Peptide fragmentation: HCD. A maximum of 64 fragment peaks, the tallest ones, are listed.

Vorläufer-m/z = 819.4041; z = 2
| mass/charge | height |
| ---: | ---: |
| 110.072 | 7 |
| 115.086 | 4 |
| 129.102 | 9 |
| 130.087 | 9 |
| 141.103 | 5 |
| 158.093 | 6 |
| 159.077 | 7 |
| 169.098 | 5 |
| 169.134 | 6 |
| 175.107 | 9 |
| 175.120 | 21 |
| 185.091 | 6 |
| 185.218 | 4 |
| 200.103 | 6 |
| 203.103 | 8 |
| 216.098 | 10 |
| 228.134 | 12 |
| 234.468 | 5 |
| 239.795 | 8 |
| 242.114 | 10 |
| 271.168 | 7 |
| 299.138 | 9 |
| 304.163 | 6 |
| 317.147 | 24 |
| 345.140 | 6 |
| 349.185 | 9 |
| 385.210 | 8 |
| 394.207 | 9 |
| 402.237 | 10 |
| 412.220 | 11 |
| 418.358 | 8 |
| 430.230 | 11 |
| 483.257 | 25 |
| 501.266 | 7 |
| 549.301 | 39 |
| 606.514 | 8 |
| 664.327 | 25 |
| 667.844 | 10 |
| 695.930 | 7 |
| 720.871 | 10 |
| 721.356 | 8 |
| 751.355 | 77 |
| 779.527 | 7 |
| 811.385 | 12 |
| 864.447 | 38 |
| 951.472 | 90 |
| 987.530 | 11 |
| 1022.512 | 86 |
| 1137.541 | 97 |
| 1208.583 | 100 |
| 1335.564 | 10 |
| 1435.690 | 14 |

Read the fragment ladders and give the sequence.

The precursor sits at m/z 819.4041 with charge 2+, so the neutral mass is 1636.794 Da.

We read the y series from the C-terminus, starting from water plus a proton (19.018):
y1 175.120: +156.102 = R
y3 349.185: +174.065 = a mass that would fit S + S
y5 549.301: +200.116 = a gap, perhaps L/I + S, or T + V
y6 664.327: +115.026 = D
y7 751.355: +87.028 = S
y8 864.447: +113.092 = L/I
y9 951.472: +87.025 = S
y10 1022.512: +71.040 = A
y11 1137.541: +115.029 = a mass that would fit D
y12 1208.583: +71.042 = A
Last y -> MH+ (whole peptide): 429.22 = a stretch of undetermined residues

b ladder (N-terminus first), start = proton (1.007):
b2 203.103: +202.096 = a gap, perhaps A + M, or T + T
b 317.147: +114.044 = a mass that would fit N, or G + G
b 430.230: +113.083 = L/I
b 501.266: +71.036 = A

That gives [gap 202.096][gap 114.044]LA[gap 115.029]ASLSD[gap 200.116][gap 174.065]R; these steps do not settle the rest. L = Leu or Ile.

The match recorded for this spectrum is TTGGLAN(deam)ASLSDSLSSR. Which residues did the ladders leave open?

202.096 Da is TT, whose residues add up to 202.095.
114.044 Da is GG, whose residues add up to 114.043.
115.029 Da is N(deam), whose residues add up to 115.027.
200.116 Da is SL, whose residues add up to 200.116.
174.065 Da is SS, whose residues add up to 174.064.
Calculated mass 1636.790 Da; observed 1636.794 Da.

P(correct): 99%
Annotation:
mz,ion
158.09,y1-NH3
159.08,int TG
175.11,a2
175.12,y1
185.09,b2-H2O
203.10,b2
216.10,int TGG
228.13,int GGL
242.11,b3-H2O
299.14,b4-H2O
317.15,b4
345.14,int AN(deam)AS
349.19,y3
402.24,a5
412.22,b5-H2O
430.23,b5
483.26,b6-H2O
501.27,b6
549.30,y5
664.33,y6
751.36,y7
864.45,y8
951.47,y9
1022.51,y10
1137.54,y11
1208.58,y12
1435.69,y15